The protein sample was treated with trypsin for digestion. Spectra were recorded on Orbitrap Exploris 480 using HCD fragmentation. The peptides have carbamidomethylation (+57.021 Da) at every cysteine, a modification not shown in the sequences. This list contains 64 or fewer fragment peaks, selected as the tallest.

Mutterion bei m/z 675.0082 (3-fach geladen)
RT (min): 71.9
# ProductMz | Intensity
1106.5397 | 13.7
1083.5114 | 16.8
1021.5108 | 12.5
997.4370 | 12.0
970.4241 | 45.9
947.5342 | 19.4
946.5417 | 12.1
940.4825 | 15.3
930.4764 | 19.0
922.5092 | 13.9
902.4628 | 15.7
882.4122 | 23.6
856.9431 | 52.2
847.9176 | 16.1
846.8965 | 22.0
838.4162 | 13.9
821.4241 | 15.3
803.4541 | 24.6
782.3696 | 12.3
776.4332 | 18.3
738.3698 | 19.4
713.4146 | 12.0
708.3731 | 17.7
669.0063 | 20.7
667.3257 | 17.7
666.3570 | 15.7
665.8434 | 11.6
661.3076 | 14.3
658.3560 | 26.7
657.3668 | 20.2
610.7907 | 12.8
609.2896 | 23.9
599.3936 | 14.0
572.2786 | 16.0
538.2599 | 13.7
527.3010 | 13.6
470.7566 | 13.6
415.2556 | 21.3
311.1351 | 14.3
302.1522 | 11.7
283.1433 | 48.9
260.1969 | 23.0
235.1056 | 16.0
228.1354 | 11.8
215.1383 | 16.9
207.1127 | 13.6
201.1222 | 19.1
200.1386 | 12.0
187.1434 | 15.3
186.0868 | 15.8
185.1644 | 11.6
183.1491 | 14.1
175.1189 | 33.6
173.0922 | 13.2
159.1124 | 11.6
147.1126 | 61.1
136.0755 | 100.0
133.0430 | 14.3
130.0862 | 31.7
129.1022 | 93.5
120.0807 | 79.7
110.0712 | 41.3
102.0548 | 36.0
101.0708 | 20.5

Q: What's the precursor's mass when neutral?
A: 2022.003 Da = 3 × (m/z − 1.00728).

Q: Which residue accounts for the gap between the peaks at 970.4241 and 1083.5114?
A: It works out to 113.0873, which fits leucine or isoleucine (L/I) (residue mass 113.0841).

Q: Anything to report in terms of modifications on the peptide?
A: None to report.

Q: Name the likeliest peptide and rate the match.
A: YFATDRTDIHTLEEAIK
Estimated probability: 99%

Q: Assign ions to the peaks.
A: 147.1126 y1, 260.1969 y2, 803.4541 y7, 470.7566 y8^2+, 527.3010 y9^2+, 821.4241 y14^2+, 856.9431 y15^2+, 930.4764 y16^2+, 311.1351 b2, 970.4241 b8, 1083.5114 b9, 610.7907 b10^2+, 661.3076 b11^2+, 782.3696 b13^2+, 846.8965 b14^2+, 882.4122 b15^2+, 129.1022 y1-H2O, 130.0862 y1-NH3, 922.5092 y8-H2O, 283.1433 a2, 669.0063 prec-H2O^3+, 173.0922 int AT, 187.1434 int TL-CO, 215.1383 int TL, 102.0548 imm(E), 110.0712 imm(H), 120.0807 imm(F), 136.0755 imm(Y)

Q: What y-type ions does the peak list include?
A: y1, y2, y7, y8, y9, y14, y15 and y16.

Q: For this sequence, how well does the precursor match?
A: The theoretical value, m/z 675.0092, yields a relative error of -1.5 ppm.